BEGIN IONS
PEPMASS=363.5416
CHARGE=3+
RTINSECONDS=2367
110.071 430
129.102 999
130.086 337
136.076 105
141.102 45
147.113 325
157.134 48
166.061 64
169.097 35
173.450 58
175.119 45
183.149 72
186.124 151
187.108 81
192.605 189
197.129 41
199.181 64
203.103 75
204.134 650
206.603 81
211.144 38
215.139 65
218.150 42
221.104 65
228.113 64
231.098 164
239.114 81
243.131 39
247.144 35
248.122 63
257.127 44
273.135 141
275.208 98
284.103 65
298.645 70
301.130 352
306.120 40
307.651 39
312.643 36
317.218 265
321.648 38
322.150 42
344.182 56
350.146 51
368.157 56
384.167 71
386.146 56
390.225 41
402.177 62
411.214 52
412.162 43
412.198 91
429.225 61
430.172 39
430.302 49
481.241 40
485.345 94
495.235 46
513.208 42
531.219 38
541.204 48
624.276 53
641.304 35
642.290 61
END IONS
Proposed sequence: KYHTEILGK, 0.99
Modified residues: none
Calculated mass: 1087.6026 Da
Error: +0.3 ppm
Protein's organism: Fusobacterium nucleatum
Observed mass: 1087.603 Da
Order taken from the database: K1-H3, T4-E5
Assigned peaks:
y(1)-H2O+: 129.102
y(2)+: 204.134
Imm-H: 110.071
y(1)-NH3+: 130.086
y(1)+: 147.113
y(3)+: 317.218
y(2)-H2O+: 186.124
Imm-Y: 136.076
b(3)-NH3+: 412.198
y(2)-NH3+: 187.108
b(3)-NH3++: 206.603
int(YHT-H2O): 384.167
int(YHT): 402.177
b(3)+: 429.225
b(5)-NH3+: 642.290
int(TEI): 344.182
int(HTE): 368.157
b(3)-H2O+: 411.214
int(HTE-H2O): 350.146
y(4)+: 430.302
b(4)-NH3++: 257.127
y(7)-H2O++: 390.225
int(HTEI): 481.241
int(YHTE): 531.219
b(5)-NH3++: 321.648
b(5)-H2O+: 641.304

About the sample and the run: Sample: Fusobacterium nucleatum subsp. nucleatum ATCC 23726. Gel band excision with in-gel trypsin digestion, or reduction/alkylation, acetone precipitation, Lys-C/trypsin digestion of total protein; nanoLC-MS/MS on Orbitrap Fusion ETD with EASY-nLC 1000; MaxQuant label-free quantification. Sample details: strain: ATCC 23726; material: cells; genome: NZ_CP028109.1. enzyme=trypsin. For these measurements the instrument was Orbitrap Fusion and fragmentation was done by HCD.